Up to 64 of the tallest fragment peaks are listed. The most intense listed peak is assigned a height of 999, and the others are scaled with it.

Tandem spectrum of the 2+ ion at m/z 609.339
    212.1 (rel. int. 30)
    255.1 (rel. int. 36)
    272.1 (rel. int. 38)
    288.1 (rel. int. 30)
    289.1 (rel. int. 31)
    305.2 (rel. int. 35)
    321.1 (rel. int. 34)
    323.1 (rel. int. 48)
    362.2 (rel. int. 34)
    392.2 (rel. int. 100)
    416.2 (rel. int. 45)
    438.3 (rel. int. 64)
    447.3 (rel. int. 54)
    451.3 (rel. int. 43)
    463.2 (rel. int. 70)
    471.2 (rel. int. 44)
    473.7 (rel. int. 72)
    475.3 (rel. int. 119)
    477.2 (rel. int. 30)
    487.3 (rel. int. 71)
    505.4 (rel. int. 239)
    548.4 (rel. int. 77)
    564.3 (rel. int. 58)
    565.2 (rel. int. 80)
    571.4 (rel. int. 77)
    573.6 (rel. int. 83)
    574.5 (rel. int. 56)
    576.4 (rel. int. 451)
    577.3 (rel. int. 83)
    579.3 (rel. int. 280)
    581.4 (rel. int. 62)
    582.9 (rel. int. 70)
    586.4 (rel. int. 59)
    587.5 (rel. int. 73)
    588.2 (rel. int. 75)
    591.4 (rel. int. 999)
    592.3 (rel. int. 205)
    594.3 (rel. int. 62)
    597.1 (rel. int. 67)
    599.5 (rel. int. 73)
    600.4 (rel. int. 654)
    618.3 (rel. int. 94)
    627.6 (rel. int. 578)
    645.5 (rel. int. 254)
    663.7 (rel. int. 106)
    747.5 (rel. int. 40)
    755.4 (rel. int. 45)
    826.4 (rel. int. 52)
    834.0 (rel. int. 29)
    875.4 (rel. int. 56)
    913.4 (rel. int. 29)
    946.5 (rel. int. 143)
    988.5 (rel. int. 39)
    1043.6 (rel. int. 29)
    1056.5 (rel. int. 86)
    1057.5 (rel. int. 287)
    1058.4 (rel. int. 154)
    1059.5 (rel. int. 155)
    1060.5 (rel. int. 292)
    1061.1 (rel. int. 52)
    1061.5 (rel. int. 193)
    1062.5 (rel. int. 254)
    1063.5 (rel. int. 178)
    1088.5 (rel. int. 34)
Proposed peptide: [TMTpro]-SAFHGAAPR
Probability correct: 90%
Other possibilities: [TMTpro]-SAHFGAAPR 5%
The order of two neighbouring residues is in doubt.
Molecular formula: C48[13C]7H85N15[15N]2O14; Share of listed intensity explained: 16%; Backbone bonds with an ion: 6 of 8; Measured neutral mass: 1216.663 Da; Stretches of unproven order: F3-H4, G5-A6
Identified fragments (first sequence): y2-NH3 = 255.1, y2 = 272.1, b1 = 392.2, b2 = 463.2, y5 = 471.2, precursor-H2O++ = 600.4, b4 = 747.5, y7 = 755.4, y8 = 826.4, b6 = 875.4, b7 = 946.5, b8 = 1043.6

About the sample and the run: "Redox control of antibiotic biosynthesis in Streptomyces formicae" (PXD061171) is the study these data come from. Species sampled: Streptomyces formicae. Sample conditions: material: whole-cell biomass; medium: SFM agar; time: 5 days growth. Digestion: trypsin. MS2 spectra: CID, acquired on Orbitrap Eclipse. Fragment m/z values are accurate only to about 0.5.